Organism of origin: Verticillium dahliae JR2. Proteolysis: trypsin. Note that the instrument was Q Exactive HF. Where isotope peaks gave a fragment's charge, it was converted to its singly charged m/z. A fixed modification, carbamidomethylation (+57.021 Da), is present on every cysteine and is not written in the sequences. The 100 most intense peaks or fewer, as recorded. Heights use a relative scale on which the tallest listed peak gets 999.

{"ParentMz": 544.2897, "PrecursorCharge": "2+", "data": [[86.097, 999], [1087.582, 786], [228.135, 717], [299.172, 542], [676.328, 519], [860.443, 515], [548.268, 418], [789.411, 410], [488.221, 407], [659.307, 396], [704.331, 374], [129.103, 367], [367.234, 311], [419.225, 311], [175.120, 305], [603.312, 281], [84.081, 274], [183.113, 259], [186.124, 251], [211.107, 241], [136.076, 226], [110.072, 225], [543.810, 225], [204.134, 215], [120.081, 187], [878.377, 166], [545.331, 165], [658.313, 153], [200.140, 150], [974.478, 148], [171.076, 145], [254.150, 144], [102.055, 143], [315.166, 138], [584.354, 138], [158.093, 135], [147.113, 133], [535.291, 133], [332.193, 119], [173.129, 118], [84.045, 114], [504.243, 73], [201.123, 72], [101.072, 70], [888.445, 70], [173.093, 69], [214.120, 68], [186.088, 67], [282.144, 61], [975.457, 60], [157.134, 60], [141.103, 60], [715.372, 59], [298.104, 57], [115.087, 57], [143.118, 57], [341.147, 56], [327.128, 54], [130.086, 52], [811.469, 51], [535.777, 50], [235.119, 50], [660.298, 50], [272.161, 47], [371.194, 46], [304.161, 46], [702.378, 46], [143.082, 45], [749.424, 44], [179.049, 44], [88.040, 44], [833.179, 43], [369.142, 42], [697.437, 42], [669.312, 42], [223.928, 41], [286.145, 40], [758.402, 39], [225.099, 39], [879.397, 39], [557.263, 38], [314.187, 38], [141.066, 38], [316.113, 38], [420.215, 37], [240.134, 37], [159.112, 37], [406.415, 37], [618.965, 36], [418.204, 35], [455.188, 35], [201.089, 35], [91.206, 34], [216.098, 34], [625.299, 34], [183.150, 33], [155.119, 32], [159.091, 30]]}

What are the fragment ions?
84.045: imm. E-18, 84.081: imm. K-17, 86.097: imm. L/I, 101.072: imm. Q, 102.055: imm. E, 129.103: y(1)-18, 130.086: y(1)-17, 147.113: y(1), 158.093: int. NA-28, 186.088: int. NA, 186.124: y(2)-18, 200.140: a(2), 204.134: y(2), 211.107: b(2)-17, 216.098: int. SQ, 228.135: b(2), 282.144: b(3)-17, 299.172: b(3), 315.166: y(3)-17, 332.193: y(3), 371.194: int. LQE, 419.225: y(4), 535.291: prec-18^2, 535.777: prec-17^2, 548.268: y(5), 658.313: y(6)-18, 676.328: y(6), 789.411: y(7), 860.443: y(8), 1087.582: prec

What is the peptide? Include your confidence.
{"LNALQESQGK": "very strong, 99%"}

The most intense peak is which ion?
m/z 86.097 is due to imm. L/I, that is, the immonium ion of leucine or isoleucine.

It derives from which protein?
Uncharacterized protein (BJF96_g2747, A0AA45ANC5), residues 296 to 305; the same sequence is also encoded elsewhere (other genes: 1).